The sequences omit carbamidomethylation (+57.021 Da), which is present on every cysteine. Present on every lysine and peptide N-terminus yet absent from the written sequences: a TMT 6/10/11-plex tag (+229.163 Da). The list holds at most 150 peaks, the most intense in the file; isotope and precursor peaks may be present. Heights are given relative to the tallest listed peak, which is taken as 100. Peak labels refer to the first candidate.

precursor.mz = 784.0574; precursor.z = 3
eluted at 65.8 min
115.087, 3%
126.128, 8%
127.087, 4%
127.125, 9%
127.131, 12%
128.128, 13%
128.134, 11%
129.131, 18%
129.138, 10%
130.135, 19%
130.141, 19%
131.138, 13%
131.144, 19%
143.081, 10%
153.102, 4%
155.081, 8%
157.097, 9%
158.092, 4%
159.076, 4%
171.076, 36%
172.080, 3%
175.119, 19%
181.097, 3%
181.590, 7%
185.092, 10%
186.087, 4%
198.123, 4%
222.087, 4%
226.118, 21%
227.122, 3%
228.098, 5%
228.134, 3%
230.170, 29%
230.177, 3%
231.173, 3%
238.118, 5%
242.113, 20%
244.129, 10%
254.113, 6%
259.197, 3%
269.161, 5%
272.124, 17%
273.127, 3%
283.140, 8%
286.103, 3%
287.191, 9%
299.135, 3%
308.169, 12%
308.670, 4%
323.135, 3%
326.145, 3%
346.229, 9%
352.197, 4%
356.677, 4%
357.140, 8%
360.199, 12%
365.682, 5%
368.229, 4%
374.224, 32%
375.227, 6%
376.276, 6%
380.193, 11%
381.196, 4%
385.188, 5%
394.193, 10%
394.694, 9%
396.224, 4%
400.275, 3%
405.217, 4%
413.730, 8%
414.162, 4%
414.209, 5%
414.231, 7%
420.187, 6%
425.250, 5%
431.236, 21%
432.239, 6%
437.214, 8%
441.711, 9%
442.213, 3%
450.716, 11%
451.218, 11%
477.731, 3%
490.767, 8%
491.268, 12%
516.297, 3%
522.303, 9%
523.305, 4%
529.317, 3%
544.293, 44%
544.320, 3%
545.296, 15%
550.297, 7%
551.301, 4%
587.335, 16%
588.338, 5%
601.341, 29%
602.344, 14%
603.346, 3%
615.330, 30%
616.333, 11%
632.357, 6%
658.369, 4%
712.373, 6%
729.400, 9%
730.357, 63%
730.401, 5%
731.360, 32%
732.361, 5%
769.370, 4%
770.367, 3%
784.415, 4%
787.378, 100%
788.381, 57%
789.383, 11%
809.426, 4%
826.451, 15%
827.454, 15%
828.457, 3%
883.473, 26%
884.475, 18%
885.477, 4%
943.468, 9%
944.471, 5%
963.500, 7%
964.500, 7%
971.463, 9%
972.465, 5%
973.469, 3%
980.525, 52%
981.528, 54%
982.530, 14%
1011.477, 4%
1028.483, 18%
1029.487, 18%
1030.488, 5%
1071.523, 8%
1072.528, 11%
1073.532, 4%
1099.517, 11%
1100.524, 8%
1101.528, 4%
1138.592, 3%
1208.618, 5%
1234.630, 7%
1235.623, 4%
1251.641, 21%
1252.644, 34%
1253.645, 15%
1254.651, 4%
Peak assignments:
175.119  y1
360.199  y3
431.236  y4
544.320  y5
601.341  y6
729.400  y7
826.451  y8
413.730  y8++
883.473  y9
980.525  y10
490.767  y10++
1138.592  y12
1251.641  y13
287.191  b1
374.224  b2
544.293  b4
615.330  b5
730.357  b6
787.378  b7
971.463  b9
1028.483  b10
1099.517  b11
158.092  y1-NH3
414.209  y4-NH3
712.373  y7-NH3
809.426  y8-NH3
405.217  y8-NH3++
963.500  y10-NH3
769.370  b7-H2O
259.197  a1
346.229  a2
516.297  a4
587.335  a5
943.468  a9
1071.523  a11
127.087  int PG-CO
143.081  int P(+15.99)G-CO
155.081  int PG
157.097  int P(+15.99)A-CO
159.076  int GT
171.076  int P(+15.99)G
185.092  int P(+15.99)A
186.087  int QG
198.123  int PQ-CO
226.118  int PQ
242.113  int P(+15.99)GA
254.113  int P(+15.99)GT-H2O
272.124  int P(+15.99)GT
283.140  int GPQ
286.103  int DGP(+15.99)
299.135  int GP(+15.99)AG
357.140  int P(+15.99)GAD
380.193  int PGPQ
396.224  int PQGI
414.162  int P(+15.99)GADG
437.214  int PGPQG
550.297  int PGPQGI
230.170  cleaved tag
126.128  tag reporter
127.125  tag reporter
127.131  tag reporter
128.128  tag reporter
128.134  tag reporter
129.131  tag reporter
129.138  tag reporter
130.135  tag reporter
130.141  tag reporter
131.138  tag reporter
131.144  tag reporter
172.080  int P(+15.99)G isotope
227.122  int PQ isotope
231.173  cleaved tag isotope
273.127  int P(+15.99)GT isotope
375.227  b2 isotope
381.196  int PGPQ isotope
414.231  y8++ isotope
432.239  y4 isotope
545.296  b4 isotope
551.301  int PGPQGI isotope
588.338  a5 isotope
602.344  y6 isotope
603.346  y6 2nd isotope
616.333  b5 isotope
730.401  y7 isotope
731.360  b6 isotope
732.361  b6 2nd isotope
770.367  b7-H2O isotope
788.381  b7 isotope
789.383  b7 2nd isotope
827.454  y8 isotope
828.457  y8 2nd isotope
884.475  y9 isotope
885.477  y9 2nd isotope
944.471  a9 isotope
964.500  y10-NH3 isotope
972.465  b9 isotope
973.469  b9 2nd isotope
981.528  y10 isotope
982.530  y10 2nd isotope
1029.487  b10 isotope
1030.488  b10 2nd isotope
1100.524  b11 isotope
1101.528  b11 2nd isotope
Best candidate: GSP(+15.99)GADGP(+15.99)AGAP(+15.99)GTPGPQGIAGQR (prob. 75%)
Precursor neutral mass: 2349.150 Da

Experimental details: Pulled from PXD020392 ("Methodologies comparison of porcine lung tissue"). Sample: Sus scrofa domesticus. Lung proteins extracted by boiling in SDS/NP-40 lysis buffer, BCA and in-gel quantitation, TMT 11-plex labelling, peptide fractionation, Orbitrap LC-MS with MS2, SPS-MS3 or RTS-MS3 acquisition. Sample conditions: material: lung tissue; tmt mix: control and hydrogen sulfide inhalation lung samples; fraction: fraction 4. Cleavage enzyme: trypsin. Data were collected with HCD fragmentation on Orbitrap Fusion Lumos.